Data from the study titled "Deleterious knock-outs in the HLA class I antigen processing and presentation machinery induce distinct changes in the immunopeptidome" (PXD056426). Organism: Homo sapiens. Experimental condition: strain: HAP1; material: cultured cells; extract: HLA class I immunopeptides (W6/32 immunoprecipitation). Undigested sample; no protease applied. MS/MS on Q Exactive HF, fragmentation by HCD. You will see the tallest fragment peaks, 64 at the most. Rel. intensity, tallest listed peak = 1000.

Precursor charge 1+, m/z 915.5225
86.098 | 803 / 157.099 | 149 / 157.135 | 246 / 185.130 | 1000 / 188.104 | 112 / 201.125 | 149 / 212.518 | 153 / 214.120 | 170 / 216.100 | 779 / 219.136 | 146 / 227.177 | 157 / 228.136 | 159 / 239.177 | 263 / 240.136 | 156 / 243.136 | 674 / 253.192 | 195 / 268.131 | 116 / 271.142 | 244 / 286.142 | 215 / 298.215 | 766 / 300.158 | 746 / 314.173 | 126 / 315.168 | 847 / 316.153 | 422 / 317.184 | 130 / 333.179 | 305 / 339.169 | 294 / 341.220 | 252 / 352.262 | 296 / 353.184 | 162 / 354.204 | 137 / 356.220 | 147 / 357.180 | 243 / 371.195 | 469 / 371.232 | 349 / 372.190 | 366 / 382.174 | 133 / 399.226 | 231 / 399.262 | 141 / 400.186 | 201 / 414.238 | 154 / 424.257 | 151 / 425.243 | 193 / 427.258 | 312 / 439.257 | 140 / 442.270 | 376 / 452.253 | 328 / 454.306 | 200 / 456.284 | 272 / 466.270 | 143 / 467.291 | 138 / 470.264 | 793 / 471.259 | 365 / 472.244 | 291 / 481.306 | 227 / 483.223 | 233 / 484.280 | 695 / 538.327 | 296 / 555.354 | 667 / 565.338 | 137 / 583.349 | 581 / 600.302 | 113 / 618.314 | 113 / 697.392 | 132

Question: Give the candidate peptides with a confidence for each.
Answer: ALLEGVNTV (99%)

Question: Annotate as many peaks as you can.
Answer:
- y(2), 219.136
- y(3), 333.179
- y(6), 618.314
- b(2), 185.130
- b(3), 298.215
- b(4), 427.258
- b(5), 484.280
- b(6), 583.349
- b(7), 697.392
- y(2)-H2O, 201.125
- y(3)-H2O, 315.168
- y(4)-H2O, 414.238
- y(5)-H2O, 471.259
- y(5)-NH3, 472.244
- y(6)-H2O, 600.302
- b(5)-H2O, 466.270
- b(6)-H2O, 565.338
- a(2), 157.135
- a(4), 399.262
- a(5), 456.284
- a(6), 555.354
- internal EGV-H2O, 268.131
- internal GVN, 271.142
- internal EGV, 286.142
- internal LEG, 300.158
- internal LLE, 356.220
- internal GVNT, 372.190
- internal LEGV, 399.226
- internal EGVN, 400.186
- L/I immonium, 86.098

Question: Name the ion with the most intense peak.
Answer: m/z: 185.130 | Ion: b(2) | Description: the first 2 residues (AL), charge 1+

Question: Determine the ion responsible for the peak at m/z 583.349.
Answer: The peak at m/z 583.349 belongs to b(6), i.e. the first 6 residues (ALLEGV), charge 1+.

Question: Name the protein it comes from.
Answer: Developmental pluripotency-associated protein 4 (DPPA4, Q7L190), residues 184 to 192.

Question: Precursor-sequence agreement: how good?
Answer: Since the calculated m/z is 915.5146, the error works out to +8.7 ppm.